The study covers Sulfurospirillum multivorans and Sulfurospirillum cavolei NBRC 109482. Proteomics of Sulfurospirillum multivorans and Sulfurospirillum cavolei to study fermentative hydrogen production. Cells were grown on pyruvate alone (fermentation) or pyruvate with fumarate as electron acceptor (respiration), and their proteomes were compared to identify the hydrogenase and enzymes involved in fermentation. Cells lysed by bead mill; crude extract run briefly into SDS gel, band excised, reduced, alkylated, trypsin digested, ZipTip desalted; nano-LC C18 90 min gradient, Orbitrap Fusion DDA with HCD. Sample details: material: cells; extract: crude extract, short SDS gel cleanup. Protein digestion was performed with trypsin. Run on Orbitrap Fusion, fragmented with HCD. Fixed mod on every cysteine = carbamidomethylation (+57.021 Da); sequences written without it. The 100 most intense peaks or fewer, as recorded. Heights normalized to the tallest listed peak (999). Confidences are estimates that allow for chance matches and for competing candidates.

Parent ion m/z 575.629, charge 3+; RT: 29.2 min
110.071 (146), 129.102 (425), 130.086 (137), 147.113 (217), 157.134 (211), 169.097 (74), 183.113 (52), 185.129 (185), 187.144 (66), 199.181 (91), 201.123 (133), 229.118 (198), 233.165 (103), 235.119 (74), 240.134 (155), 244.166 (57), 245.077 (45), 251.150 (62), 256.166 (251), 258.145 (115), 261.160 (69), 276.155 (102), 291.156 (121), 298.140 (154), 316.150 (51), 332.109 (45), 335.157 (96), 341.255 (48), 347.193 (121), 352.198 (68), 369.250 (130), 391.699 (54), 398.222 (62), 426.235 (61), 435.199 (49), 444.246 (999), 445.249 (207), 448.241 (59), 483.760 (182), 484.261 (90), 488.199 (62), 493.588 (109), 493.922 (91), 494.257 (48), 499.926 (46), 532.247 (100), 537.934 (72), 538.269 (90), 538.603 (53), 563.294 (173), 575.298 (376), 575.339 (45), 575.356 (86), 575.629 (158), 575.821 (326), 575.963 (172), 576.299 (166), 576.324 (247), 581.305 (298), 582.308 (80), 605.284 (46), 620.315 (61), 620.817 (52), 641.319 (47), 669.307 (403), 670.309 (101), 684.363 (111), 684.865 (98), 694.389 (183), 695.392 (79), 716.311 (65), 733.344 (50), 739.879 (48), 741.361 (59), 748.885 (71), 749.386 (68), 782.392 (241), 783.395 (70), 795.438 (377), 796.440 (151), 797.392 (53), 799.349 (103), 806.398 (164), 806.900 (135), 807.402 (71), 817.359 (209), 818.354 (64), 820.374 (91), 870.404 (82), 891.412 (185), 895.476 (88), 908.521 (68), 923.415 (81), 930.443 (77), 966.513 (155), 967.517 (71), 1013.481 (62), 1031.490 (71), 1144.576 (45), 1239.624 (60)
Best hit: IDEKDDTLTLHPAEK [high, 99%]
PTMs: none | Chemical formula: C74H121N19O28 | Monoisotopic mass: 1723.8628 Da | Bond coverage: 13 of 14 | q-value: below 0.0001 | From protein: UDP-N-acetylglucosamine 1-carboxyvinyltransferase (murA, A0AA86ANM3) | Observed mass: 1723.865 Da | Order not shown by the fragments: none
Peaks accounted for:
- 444.246: y4
- 129.102: y1-H2O
- 795.438: y7
- 581.305: y5
- 147.113: y1
- 817.359: b7
- 445.249: y4 isotope
- 229.118: b2
- 694.389: y6
- 563.294: y5-H2O
- 575.963: parent+++ isotope
- 576.299: parent+++ 2nd isotope
- 806.398: y14++
- 575.629: parent+++
- 298.140: internal PAE
- 796.440: y7 isotope
- 110.071: imm H
- 130.086: y1-NH3
- 806.900: y14++ isotope
- 201.123: a2
- 291.156: y5++
- 347.193: y3
- 258.145: y2-H2O
- 684.363: y12++
- 799.349: b7-H2O
- 276.155: y2
- 684.865: y12++ isotope
- 538.269: y14+++ isotope
- 582.308: y5 isotope
- 695.392: y6 isotope
- 930.443: b8
- 169.097: internal PA
- 235.119: b4-NH3++
- 537.934: y14+++
- 807.402: y14++ 2nd isotope
- 748.885: y13++
- 1031.490: b9
- 908.521: y8
- 352.198: internal TLH
- 749.386: y13++ isotope
- 716.311: b6
- 398.222: y7++
- 488.199: internal DEKD
- 251.150: internal LH
- 1013.481: b9-H2O
- 426.235: y4-H2O
- 620.315: y11++
- 1239.624: y11
- 797.392: y14-H2O++
- 538.603: y14+++ 2nd isotope
- 620.817: y11++ isotope
- 435.199: internal HPAE
- 739.879: y13-H2O++
- 641.319: b11++
- 1144.576: b10
- 245.077: internal DE
- 332.109: internal DDT
Probably mixed in: FLASQMNNAR, 2+, precursor 576.29. Ions: b2 261.160, y5 605.284, y6 733.344, y7 820.374, y8 891.412